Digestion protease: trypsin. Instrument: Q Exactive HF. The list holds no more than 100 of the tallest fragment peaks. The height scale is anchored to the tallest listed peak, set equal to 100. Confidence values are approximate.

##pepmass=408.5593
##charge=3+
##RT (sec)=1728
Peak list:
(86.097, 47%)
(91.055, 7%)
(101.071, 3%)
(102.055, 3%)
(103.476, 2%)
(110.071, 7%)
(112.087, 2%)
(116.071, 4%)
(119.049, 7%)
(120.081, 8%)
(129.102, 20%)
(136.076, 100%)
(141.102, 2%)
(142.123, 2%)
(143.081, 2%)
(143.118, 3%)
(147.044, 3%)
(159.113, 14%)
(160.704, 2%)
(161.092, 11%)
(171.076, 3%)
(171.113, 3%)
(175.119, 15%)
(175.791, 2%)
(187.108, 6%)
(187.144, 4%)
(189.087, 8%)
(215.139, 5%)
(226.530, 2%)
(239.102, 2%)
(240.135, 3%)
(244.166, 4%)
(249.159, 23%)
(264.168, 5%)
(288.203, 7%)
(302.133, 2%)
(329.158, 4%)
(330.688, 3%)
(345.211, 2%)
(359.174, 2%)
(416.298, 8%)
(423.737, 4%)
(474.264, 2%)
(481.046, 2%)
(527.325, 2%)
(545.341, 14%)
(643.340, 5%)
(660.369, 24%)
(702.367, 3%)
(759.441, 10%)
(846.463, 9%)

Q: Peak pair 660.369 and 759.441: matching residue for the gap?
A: A gap of 99.072 fits valine (V), residue mass 99.068.

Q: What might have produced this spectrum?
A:
1) YLTSVDEKLR | confident, 99%

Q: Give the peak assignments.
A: y1 +R = 175.12, y2 +L = 288.20, y3 +K = 416.30, y4 +E = 545.34, y5 +D = 660.37, y5 2+ = 330.69, y6 +V = 759.44, y7 +S = 846.46, y7 2+ = 423.74, y8 2+ +T = 474.26, y4-H2O = 527.33, y4-H2O 2+ = 264.17, y5-NH3 = 643.34, a2 = 249.16, int. SV-CO = 159.11, int. TS-CO = 161.09, int. TS-H2O = 171.08, int. SV = 187.11, int. LT-CO = 187.14, int. TS = 189.09, int. LT = 215.14, int. SVD = 302.13, Imm-L/I = 86.10, Imm-E = 102.06, Imm-R-NH3 = 112.09, Imm-Y = 136.08

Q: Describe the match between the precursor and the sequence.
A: We calculate m/z 408.5592, so the error is +0.3 ppm.

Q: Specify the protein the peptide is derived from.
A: Apolipoprotein C-II (Apoc2, G3V8D4, Rattus norvegicus), residues 60 to 69.